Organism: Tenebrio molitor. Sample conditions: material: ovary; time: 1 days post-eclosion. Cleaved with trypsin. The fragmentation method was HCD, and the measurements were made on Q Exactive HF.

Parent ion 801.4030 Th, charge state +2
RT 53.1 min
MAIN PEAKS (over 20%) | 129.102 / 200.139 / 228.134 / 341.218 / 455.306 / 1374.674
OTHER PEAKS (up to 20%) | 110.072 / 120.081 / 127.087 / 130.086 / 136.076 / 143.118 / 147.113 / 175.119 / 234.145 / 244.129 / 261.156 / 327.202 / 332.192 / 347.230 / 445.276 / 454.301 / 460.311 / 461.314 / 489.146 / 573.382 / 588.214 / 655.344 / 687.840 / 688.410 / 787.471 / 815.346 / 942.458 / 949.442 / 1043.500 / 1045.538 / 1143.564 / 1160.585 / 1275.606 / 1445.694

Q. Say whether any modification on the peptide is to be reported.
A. Yes, the peptide bears carbamidomethylation on the N-terminus.

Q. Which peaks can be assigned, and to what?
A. 147.113 (y1), 261.156 (y2), 332.192 (y3), 445.276 (y4), 573.382 (y5), 688.410 (y6), 787.471 (y7), 1045.538 (y9), 1160.585 (y10), 1275.606 (y11), 1374.674 (y12), 687.840 (y12(2+)), 1445.694 (y13), 228.134 (b2), 327.202 (b3), 815.346 (b7), 130.086 (y1-NH3), 244.129 (y2-NH3), 1143.564 (y10-NH3), 129.102 (a1), 200.139 (a2), 489.146 (DDEE internal)

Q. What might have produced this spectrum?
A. [Carbamidomethyl]-VAVDDEEVDKIANK (prob. 85%)

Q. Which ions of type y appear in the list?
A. y1, y2, y3, y4, y5, y6, y7, y9, y10, y11, y12 and y13.

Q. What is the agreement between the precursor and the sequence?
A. Compared with the calculated m/z (801.4045), the error amounts to -1.9 ppm.

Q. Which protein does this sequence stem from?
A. 13 kDa hemolymph protein b (Q7YWD1), residues 89 to 102 (not unique: other genes encoding it, 1).